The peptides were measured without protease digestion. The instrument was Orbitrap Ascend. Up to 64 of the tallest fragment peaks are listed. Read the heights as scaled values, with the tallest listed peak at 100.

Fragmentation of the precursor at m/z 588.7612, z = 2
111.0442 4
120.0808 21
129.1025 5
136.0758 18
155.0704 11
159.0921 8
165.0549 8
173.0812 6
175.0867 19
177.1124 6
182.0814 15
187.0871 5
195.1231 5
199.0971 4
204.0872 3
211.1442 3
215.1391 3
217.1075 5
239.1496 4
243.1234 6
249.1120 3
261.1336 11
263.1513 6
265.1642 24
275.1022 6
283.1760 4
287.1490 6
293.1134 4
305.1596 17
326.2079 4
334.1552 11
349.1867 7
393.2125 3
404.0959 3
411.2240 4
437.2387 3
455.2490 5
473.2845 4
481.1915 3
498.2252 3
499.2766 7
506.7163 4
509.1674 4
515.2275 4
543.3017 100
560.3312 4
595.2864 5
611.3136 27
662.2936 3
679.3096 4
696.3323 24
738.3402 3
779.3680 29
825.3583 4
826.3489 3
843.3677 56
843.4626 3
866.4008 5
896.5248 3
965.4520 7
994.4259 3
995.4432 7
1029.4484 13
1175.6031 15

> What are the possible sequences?
FWM[Oxidation]TRQEY - high, 99%

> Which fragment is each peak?
y6 (843.3677), y6-64 (779.3680), y5 (696.3323), imm F (120.0808), imm Y (136.0758), y1 (182.0814), y7 (1029.4484), b2 (334.1552), imm W (159.0921), b7 (995.4432), y7-64 (965.4520), y4 (595.2864), b6 (866.4008), y7^2 (515.2275), y7-17^2 (506.7163), y2-18 (293.1134), y6-18 (825.3583), y5-17 (679.3096), b5 (738.3402), y6-17 (826.3489), b3 (481.1915), b7^2 (498.2252)

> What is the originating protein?
Actin-related protein 2 (ACTR2, P61160), residues 371 to 378.

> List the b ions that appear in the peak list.
b2, b3, b5, b6 and b7.